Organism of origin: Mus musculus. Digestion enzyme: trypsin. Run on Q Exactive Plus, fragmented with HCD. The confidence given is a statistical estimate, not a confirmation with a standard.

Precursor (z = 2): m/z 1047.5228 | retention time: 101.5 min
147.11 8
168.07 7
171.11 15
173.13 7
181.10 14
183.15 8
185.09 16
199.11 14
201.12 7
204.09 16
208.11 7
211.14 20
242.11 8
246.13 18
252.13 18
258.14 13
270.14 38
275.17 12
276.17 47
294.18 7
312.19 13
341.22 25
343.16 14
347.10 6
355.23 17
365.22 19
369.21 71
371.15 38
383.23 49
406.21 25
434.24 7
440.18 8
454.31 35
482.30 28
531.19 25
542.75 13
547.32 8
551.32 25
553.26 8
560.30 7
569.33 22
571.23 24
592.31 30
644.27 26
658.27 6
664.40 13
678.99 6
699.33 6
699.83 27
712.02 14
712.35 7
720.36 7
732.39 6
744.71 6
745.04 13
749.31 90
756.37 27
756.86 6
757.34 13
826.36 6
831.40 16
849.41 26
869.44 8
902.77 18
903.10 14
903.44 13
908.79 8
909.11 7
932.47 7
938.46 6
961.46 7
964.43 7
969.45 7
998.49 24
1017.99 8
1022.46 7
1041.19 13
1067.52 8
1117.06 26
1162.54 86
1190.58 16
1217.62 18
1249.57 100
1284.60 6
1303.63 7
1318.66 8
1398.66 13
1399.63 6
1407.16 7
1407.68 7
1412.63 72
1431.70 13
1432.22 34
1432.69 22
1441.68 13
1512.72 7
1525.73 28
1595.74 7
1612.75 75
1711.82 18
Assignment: LPTAVSLYSPTDEQSVMQK 0.99
Mods: none | Chemical formula: C91H148N22O32S | Precursor mass error: -1.9 ppm | Bond coverage: 15 of 18 | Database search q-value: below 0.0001 | Protein's organism: Mus musculus
Labelled peaks: 1249.57 y11; 1162.54 y10; 1612.75 y14; 1412.63 y12; 369.21 int(PTAV); 383.23 b4; 270.14 int(PTA); 454.31 a5; 592.31 y5; 1525.73 y13; 482.30 b5; 849.41 y7; 406.21 y3; 551.32 b6-H2O; 571.23 int(PTDEQ); 569.33 b6; 211.14 b2; 365.22 b4-H2O; 252.13 int(PTA-H2O); 1711.82 y15; 355.23 a4; 831.40 y7-H2O; 312.19 b3; 258.14 y2-NH3; 664.40 b7-H2O; 275.17 y2; 147.11 y1; 183.15 a2; 964.43 y8; 294.18 b3-H2O; 720.36 y6; 1595.74 y14-NH3; 658.27 int(PTDEQS)